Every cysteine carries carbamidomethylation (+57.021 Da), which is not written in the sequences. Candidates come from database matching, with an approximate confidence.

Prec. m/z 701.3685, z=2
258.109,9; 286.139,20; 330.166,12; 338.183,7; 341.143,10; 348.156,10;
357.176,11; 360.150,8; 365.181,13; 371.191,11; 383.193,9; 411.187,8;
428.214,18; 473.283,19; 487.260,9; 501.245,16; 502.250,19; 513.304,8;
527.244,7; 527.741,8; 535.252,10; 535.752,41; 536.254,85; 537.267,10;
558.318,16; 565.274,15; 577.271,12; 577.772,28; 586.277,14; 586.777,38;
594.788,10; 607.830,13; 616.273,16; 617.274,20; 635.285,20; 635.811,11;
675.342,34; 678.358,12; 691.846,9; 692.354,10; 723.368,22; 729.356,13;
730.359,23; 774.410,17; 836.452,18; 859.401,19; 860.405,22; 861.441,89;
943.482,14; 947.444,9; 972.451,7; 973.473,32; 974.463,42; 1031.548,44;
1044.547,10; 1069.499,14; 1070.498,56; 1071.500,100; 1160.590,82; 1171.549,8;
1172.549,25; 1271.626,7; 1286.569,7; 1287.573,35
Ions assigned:
286.139	int(DLG)
371.191	b3
411.187	b4-NH3
428.214	b4
473.283	y4
675.342	y6
774.410	y7
861.441	y8
1031.548	y10
1160.590	y11
1271.626	y12-NH3
Interpretation: LQEGISVSDLGQR (0.99)
Mods: none | Calculated monoisotopic mass: 1400.7260 Da | Error: -2.5 ppm | Cleavages seen: 7 of 12 | Source protein: Translation initiation factor IF-2 (infB, Q1DAM6) | Species: Myxococcus xanthus | Precursor neutral mass: 1400.722 Da | Residues whose order the peaks leave open: L1-Q2, S8-D9, L10-R13
Further peaks fit a co-eluting peptide: IDTPNELDYYR/2 at m/z 699.83, with b3 330.166, y2 338.183, y3 501.245, y4 616.273, y5 729.356, y8 1069.499

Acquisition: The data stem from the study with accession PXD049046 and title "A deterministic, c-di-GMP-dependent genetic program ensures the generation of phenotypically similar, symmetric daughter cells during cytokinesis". The sample was prepared from Myxococcus xanthus. Conditions of this sample: material: cells; treatment: biotin 100 µM and cephalexin 35 µg/ml; time: 4 h; medium: 1% CTT liquid medium; extract: streptavidin enrichment of biotinylated proteins, on-bead tryptic digest. Digested with trypsin. Data were collected with HCD fragmentation on Orbitrap Exploris 480.